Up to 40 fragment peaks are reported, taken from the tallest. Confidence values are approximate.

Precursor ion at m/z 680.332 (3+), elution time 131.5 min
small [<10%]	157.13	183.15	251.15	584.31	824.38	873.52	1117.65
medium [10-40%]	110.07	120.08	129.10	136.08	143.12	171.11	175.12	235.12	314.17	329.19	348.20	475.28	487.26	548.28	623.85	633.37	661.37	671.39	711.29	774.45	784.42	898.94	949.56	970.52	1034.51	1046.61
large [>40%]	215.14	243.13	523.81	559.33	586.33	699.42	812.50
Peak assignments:
y1: 175.12
y6: 711.29
y7: 824.38
y9: 1034.51
y15²⁺: 898.94
b2: 243.13
y9-CH4SO: 970.52
a2: 215.14
Imm-Y: 136.08
Rank 1: LEENYDLKPILSNM(ox)GMR
P(correct): 60%
Not ruled out: LEENYDLKPILSNMGM(ox)R - 30%
The peaks do not settle the modification site.
Neutral mass: 2037.974 Da

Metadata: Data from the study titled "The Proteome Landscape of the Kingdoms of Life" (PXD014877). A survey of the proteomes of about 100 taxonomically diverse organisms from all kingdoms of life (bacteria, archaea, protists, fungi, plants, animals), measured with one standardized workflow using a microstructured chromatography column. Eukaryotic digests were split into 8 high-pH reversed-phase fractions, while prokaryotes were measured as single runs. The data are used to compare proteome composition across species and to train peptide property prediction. Experimental condition: organism: Gallus gallus; fraction: high-pH fraction 7. Cleaved with trypsin. The measurements used Q Exactive as the mass spectrometer and HCD for fragmentation.